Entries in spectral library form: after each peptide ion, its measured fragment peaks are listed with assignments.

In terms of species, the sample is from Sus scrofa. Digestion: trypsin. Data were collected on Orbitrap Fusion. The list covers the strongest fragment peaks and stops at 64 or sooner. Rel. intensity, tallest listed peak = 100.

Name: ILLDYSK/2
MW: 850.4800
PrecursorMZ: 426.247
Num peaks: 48
110.072 2
120.081 5
129.102 11 y1-H2O
130.086 5 y1-NH3
136.076 18 Imm-Y
147.113 12 y1
171.149 1
173.128 2
173.495 12
175.119 3
199.180 100 a2
201.123 2 internal-LD-CO
207.113 2
216.134 9 y2-H2O
223.108 2 internal-YS-CO
227.175 25 b2
229.118 7 internal-LD
234.145 36 y2
251.103 8 internal-YS
279.098 2 internal-DY
288.203 1
342.202 12 internal-LLD
346.175 1
348.120 2 internal-DYS-H2O
366.130 3 internal-DYS
379.198 4 y3-H2O
392.181 7 internal-LDY
396.141 4
396.475 4
396.809 2
397.208 48 y3
433.209 1
434.189 1
451.223 1
461.205 5
477.271 3
479.214 4 internal-LDYS
480.223 1
494.225 2 y4-H2O
495.217 2
505.267 1 internal-LLDY
512.235 32 y4
592.298 2
600.385 1
607.308 5 y5-H2O
625.319 95 y5
720.396 1 y6-H2O
738.402 41 y6
Confidence: confident, 99%

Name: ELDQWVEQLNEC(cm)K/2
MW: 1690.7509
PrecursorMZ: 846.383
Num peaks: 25
147.113 1 y1
173.459 4
173.485 100
215.139 1 a2
238.118 1
308.128 1 y2
340.151 2 b3-H2O
357.178 1
551.217 2 y4
654.301 1
664.304 1 y5
792.356 2 y6
849.437 1
869.457 1
921.401 4 y7
923.394 1
984.529 1
1018.532 2
1020.476 5 y8
1081.592 1
1131.583 4
1194.676 1
1206.545 3 y9
1219.663 1
1313.687 3
Confidence: confident, 99%